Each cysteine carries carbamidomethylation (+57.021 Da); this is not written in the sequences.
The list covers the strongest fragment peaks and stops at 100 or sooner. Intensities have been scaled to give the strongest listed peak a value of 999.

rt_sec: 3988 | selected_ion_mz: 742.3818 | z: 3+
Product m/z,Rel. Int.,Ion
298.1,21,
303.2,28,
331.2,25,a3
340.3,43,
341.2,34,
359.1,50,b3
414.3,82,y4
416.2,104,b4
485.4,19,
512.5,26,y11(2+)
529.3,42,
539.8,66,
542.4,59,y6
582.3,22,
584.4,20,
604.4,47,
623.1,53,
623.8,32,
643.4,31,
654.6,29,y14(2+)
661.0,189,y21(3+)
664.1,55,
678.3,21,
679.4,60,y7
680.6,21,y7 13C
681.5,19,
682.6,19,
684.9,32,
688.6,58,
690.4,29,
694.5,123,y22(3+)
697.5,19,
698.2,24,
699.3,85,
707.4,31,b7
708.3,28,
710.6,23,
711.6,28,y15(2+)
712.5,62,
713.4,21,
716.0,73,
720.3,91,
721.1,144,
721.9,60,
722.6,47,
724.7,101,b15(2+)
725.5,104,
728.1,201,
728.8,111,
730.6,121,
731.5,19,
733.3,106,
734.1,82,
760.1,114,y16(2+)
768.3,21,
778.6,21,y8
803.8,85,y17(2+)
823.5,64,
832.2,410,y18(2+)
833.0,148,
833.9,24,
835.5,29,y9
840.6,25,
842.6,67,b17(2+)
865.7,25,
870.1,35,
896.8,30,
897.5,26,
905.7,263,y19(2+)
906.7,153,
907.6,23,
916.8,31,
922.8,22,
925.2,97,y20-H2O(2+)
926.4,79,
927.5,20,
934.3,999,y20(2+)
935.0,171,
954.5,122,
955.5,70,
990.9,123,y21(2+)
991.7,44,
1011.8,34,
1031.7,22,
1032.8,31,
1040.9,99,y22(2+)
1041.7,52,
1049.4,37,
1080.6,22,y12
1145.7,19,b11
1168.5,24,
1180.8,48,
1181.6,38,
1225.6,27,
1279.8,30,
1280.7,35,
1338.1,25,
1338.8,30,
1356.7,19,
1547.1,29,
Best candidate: [+43.0058]-TTIGFGSPNRAGTSGVHGAPLGK (confidence 85%)
PTMs: carbamylation on the N-terminus
Intensity explained: 47%
Bonds covered: 16 of 22
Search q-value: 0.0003
Protein match: Transketolase (tkt, P45694)
Organism: Bacillus subtilis

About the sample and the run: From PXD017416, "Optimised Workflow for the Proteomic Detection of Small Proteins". Derived from Bacillus subtilis subsp. subtilis str. 168. Conditions of this sample: strain: 168 trp+; material: cells; extract: Lys-C digest; method: LTQ Orbitrap Elite, CID. The spectra were recorded with CID fragmentation. Fragment masses are of low resolution, good to about 0.5 m/z.